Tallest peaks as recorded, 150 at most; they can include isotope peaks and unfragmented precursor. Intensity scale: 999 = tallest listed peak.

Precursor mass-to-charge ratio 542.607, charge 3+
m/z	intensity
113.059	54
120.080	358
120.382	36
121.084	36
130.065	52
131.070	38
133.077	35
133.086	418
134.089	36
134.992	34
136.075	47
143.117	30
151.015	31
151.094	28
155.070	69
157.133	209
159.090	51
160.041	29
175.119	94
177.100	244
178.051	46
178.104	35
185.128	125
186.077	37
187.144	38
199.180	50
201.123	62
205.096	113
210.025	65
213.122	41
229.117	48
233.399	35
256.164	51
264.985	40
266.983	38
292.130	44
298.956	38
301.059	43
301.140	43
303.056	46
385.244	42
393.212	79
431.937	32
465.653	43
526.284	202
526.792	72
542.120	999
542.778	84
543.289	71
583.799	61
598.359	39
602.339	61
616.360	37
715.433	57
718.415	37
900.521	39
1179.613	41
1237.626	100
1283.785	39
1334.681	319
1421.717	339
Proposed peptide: GFSPADISVQWLQR with a sodium ion in place of a proton (+21.982 Da); the site is not settled, 0.40; else something unlisted, 0.60
Measured neutral mass: 1624.799 Da
Marked peaks: immonium F = 120.08, immonium F 13C = 121.08, immonium W = 159.09, y1 = 175.12, a2 = 177.10, a2 13C = 178.10, b2 = 205.10, b3 = 292.13, y9^2 = 583.80, y4 = 602.34, y10 = 1237.63, y11 = 1334.68, y12 = 1421.72

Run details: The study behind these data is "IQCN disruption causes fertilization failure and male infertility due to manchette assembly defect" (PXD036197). Taxon: Mus musculus. The sample: strain: C57BL/6J; material: testis; time: 8 weeks of age; extract: calmodulin immunoprecipitation eluate. Protein digestion was performed with trypsin. Mass spectrometer: Q Exactive HF. Charge deconvolution was applied to those fragments whose charge was readable.